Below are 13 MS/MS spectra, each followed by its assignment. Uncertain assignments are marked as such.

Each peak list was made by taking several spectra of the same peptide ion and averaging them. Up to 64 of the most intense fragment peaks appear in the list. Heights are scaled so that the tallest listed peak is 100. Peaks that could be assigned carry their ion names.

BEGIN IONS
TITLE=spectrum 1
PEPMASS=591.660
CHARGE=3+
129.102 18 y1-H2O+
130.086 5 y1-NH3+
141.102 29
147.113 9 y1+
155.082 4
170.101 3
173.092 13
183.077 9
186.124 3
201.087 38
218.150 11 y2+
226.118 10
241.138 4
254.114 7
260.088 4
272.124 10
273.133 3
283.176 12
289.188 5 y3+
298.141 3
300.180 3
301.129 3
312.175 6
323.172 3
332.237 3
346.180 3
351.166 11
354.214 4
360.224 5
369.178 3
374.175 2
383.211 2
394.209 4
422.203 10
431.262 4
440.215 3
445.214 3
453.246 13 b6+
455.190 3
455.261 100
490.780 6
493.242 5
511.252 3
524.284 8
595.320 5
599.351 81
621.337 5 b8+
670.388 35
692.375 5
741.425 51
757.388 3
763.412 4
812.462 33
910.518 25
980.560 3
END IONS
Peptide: AAPAAAPAKQEAAAPAPAAK 90%
Formula: C78H129N23O24 | Theoretical neutral mass: 1771.9581 Da | Matched intensity: 10% | Bonds covered: 5 of 19 | Order taken from the database: A1-A6, P7-A8, K9-P17

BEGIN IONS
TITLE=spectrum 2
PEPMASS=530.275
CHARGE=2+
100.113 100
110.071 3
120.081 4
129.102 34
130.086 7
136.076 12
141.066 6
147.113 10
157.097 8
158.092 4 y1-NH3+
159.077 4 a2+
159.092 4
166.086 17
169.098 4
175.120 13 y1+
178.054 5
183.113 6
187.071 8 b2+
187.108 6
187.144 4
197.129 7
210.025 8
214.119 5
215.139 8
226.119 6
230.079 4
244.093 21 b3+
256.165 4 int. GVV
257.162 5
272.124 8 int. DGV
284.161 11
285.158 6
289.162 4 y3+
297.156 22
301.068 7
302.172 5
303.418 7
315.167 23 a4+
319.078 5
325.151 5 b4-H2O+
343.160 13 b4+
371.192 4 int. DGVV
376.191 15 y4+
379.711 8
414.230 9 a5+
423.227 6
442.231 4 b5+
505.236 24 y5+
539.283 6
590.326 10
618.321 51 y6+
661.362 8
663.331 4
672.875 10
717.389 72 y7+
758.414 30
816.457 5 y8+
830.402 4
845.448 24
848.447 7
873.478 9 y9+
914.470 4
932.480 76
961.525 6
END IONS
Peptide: ADGVVLESGGR 99%
Formula: C43H74N14O17 | Theoretical neutral mass: 1058.5356 Da | Matched intensity: 36% | Bonds covered: 8 of 10 | Order taken from the database: A1-D2

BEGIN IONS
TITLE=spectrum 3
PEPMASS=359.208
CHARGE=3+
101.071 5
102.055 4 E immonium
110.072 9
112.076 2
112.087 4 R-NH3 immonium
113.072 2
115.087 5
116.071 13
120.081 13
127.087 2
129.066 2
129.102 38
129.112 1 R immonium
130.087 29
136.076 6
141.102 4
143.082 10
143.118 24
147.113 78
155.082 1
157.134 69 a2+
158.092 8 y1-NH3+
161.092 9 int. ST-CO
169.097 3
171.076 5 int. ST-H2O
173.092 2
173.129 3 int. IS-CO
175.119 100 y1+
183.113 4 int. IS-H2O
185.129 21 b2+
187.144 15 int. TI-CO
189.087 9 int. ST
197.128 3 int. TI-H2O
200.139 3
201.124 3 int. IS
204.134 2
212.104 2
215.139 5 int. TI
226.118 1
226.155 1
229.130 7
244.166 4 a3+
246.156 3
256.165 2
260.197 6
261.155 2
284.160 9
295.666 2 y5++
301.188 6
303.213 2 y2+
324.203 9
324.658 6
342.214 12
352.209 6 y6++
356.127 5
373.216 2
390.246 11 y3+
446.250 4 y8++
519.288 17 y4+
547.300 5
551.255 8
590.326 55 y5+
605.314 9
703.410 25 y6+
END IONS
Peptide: AISTIAESKR 99%
Formula: C45H82N14O16 | Theoretical neutral mass: 1074.6033 Da | Matched intensity: 53% | Bonds covered: 7 of 9 | Order taken from the database: A1-I2, S3-T4

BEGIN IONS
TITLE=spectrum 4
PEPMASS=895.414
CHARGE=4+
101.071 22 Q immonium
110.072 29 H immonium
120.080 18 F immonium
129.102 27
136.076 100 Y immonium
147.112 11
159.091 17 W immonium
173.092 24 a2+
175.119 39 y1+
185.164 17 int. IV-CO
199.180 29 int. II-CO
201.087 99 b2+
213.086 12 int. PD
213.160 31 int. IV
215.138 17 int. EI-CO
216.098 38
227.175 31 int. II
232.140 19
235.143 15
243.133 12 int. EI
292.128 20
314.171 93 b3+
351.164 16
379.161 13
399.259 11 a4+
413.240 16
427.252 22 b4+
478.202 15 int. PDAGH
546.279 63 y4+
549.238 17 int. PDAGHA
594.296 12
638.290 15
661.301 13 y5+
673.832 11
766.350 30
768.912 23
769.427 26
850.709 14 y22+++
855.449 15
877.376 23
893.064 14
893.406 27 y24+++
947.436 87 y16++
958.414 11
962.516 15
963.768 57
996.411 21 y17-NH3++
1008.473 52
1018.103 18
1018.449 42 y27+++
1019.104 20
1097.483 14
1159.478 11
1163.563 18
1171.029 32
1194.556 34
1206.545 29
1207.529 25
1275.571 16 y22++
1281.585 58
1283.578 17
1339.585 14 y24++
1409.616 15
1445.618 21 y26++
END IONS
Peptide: AEIIVYPDAGHAFN[+0.9840]ADYRPSYHAASAEDGWQR 90%
Formula: C160H224N44O51 | Theoretical neutral mass: 3577.6287 Da | Matched intensity: 56% | Bonds covered: 11 of 31 | Order taken from the database: A1-E2, P7-D8, A9-G10, H11-D16, Y17-E27, G29-Q31

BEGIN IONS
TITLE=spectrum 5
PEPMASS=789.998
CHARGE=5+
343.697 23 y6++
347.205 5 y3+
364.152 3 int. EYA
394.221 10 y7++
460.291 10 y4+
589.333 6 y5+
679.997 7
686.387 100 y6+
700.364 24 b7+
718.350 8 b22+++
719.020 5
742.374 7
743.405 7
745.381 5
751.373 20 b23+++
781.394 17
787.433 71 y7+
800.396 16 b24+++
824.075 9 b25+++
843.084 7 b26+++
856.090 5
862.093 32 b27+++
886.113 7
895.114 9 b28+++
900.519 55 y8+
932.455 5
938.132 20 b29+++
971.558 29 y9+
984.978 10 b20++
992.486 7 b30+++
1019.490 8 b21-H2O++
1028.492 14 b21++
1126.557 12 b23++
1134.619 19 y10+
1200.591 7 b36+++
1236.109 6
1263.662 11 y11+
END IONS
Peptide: ADTKANVPGGASFKDHDTGVSPVFAGGVEYAITPEIATR 90%
Formula: C174H269N47O58 | Theoretical neutral mass: 3944.9545 Da | Matched intensity: 88% | Bonds covered: 18 of 38 | Order taken from the database: A1-V7, P8-V20, A37-R39

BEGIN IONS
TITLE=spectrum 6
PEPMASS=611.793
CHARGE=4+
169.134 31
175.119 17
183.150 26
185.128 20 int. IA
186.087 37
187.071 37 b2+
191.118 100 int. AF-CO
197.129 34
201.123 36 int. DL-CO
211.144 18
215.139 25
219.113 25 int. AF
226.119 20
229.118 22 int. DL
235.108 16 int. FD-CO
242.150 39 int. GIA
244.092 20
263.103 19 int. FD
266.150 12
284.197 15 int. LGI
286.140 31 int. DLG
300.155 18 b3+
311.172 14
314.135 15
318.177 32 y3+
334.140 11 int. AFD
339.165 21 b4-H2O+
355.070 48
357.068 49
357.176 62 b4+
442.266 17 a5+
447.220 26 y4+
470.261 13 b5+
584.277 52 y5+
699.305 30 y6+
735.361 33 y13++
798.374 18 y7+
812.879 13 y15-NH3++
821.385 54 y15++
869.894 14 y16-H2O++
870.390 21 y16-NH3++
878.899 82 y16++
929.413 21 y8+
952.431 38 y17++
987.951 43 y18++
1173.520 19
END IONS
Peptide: ADLGIAFDGDGDRVIMVDHEGNK 99%
Formula: C103H162N30O37S | Theoretical neutral mass: 2443.1438 Da | Matched intensity: 72% | Bonds covered: 14 of 22 | Order taken from the database: A1-D2, G9-D10, G11-I15, G21-K23

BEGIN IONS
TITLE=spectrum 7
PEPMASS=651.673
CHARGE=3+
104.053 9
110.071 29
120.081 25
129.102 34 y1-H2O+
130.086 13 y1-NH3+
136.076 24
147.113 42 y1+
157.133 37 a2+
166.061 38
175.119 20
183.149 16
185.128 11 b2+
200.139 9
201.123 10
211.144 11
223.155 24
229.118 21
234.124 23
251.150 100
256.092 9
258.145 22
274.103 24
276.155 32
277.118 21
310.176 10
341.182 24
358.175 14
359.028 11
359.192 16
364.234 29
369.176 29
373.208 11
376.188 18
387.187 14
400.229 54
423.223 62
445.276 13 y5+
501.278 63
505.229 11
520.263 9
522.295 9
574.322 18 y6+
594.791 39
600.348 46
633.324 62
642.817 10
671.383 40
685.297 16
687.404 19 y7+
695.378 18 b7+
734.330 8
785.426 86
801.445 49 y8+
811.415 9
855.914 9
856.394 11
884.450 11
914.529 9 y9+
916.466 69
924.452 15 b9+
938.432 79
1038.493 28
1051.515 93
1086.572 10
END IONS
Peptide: AIGREPANDN[+0.9840]INLEAAGVK 70%; or AIGREPANDNIN[+0.9840]LEAAGVK 15%
Too few site-determining ions to place the modification firmly.

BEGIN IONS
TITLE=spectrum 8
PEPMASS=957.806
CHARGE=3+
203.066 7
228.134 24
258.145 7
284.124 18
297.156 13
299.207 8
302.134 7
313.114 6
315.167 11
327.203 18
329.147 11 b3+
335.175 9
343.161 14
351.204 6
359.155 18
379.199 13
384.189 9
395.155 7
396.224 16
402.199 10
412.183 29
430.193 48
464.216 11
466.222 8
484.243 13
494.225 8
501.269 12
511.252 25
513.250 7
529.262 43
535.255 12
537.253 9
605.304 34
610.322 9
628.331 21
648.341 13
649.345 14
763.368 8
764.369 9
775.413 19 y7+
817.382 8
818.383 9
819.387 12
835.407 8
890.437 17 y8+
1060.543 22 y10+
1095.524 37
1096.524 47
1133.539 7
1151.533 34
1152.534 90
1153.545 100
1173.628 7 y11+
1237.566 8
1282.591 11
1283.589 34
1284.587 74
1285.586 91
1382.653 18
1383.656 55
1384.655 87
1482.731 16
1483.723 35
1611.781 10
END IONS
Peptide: AEQYLLENETTKN[+0.9840]YLGIDGIPEFGR 50%; or AEQYLLEN[+0.9840]ETTKNYLGIDGIPEFGR 40%
Too few site-determining ions to place the modification firmly.

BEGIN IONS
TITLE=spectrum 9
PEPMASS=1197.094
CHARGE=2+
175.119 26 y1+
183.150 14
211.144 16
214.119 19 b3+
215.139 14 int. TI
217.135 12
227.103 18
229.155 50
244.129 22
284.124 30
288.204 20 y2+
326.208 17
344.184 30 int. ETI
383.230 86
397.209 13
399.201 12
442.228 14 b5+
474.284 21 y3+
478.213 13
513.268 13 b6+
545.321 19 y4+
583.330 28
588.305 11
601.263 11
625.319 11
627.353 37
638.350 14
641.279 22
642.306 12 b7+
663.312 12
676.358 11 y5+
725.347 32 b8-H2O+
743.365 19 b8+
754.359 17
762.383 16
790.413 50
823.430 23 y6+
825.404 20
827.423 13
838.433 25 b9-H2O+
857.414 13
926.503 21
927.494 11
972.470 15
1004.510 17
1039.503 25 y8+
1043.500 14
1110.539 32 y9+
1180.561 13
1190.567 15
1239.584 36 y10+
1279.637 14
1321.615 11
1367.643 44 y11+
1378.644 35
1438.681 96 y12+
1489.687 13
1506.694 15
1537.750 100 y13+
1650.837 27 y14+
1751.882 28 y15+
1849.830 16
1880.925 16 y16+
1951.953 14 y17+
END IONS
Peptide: AAAVEAETIVAQEASEFMAWLR 99%
Formula: C106H165N27O34S | Theoretical neutral mass: 2392.1733 Da | Matched intensity: 48% | Bonds covered: 17 of 21 | Order taken from the database: V4-E5, S15-E16

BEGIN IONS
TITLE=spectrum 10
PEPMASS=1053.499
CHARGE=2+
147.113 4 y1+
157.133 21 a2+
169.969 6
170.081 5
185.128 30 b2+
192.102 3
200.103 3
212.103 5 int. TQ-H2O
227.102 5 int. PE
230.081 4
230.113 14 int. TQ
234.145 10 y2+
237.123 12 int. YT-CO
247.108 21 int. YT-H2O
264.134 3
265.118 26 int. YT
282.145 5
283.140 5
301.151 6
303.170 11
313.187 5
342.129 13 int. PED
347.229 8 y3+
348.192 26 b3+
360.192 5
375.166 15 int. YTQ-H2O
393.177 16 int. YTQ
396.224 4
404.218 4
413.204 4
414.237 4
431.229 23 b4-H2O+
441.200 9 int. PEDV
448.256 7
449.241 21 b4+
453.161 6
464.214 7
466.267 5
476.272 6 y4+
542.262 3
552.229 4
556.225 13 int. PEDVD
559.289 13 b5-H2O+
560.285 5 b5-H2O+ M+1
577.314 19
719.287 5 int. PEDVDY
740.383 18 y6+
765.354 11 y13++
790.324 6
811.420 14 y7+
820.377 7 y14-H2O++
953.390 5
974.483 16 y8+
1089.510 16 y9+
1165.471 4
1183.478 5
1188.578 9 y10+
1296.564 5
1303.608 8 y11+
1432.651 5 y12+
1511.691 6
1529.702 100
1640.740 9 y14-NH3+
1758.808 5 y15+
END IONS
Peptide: ALYTQPEDVDYAYTELSK 99%
Formula: C95H140N20O34 | Theoretical neutral mass: 2104.9841 Da | Matched intensity: 63% | Bonds covered: 15 of 17 | Order taken from the database: A1-L2, Y13-T14

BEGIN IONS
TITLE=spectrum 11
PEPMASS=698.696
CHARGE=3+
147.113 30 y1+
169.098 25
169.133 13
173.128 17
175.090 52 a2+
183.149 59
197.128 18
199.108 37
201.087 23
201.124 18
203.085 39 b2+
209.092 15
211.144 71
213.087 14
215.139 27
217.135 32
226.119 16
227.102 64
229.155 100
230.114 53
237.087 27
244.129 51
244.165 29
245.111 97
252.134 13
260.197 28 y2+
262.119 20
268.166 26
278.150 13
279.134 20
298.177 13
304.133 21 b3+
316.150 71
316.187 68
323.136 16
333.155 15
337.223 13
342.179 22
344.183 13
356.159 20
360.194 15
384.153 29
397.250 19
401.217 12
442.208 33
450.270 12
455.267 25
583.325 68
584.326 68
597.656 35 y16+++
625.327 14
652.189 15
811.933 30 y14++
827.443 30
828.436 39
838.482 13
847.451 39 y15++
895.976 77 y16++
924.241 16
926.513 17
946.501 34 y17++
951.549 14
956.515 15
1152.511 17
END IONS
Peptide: AMTPANYIGRAITMVDELK 90%
Formula: C91H152N24O28S2 | Theoretical neutral mass: 2093.0649 Da | Matched intensity: 19% | Bonds covered: 6 of 18 | Order taken from the database: A1-M2, N6-E17

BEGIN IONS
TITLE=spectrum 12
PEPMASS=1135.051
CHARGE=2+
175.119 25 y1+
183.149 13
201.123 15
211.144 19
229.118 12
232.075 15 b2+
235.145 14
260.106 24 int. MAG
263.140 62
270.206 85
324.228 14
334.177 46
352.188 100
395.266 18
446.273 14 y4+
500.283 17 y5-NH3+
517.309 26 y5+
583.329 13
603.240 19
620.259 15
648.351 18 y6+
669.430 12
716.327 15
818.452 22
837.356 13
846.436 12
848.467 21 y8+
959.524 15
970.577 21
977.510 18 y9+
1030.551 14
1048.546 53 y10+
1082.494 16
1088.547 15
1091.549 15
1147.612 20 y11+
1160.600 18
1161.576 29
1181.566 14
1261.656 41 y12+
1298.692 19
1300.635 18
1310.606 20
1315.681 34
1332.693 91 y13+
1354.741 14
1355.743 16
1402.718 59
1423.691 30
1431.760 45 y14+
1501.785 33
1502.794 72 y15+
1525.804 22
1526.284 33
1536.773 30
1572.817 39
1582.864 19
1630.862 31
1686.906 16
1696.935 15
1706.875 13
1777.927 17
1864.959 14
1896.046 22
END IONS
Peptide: AC[+57.0215]ATSFQ[+0.9840]AVANVAESLMAGTIR 99%
Formula: C95H157N27O33S2 | Theoretical neutral mass: 2268.0879 Da | Matched intensity: 29% | Bonds covered: 13 of 21 | Order taken from the database: A1-C2, A3-Q7, S15-L16, G19-I21

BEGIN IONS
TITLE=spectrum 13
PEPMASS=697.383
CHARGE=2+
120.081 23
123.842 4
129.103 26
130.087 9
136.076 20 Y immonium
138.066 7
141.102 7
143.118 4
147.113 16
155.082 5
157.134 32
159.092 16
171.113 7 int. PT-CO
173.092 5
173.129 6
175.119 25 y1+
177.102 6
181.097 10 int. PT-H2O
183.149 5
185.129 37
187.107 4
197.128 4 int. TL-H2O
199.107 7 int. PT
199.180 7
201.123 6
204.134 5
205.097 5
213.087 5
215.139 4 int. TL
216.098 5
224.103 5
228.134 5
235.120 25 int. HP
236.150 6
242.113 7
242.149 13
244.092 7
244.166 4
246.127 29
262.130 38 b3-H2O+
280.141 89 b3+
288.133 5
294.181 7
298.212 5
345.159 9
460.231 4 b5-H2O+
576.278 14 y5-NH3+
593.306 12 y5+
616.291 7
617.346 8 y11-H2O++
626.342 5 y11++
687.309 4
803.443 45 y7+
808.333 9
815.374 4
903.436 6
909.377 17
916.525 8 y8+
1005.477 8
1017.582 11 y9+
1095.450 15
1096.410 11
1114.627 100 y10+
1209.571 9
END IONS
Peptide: AAHPTLPIPSYAR 99%
Formula: C64H100N18O17 | Theoretical neutral mass: 1392.7514 Da | Matched intensity: 50% | Bonds covered: 7 of 12 | Order taken from the database: P7-I8, P9-A12

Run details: Sampled organism(s): Escherichia coli. MS/MS fragmentation: HCD.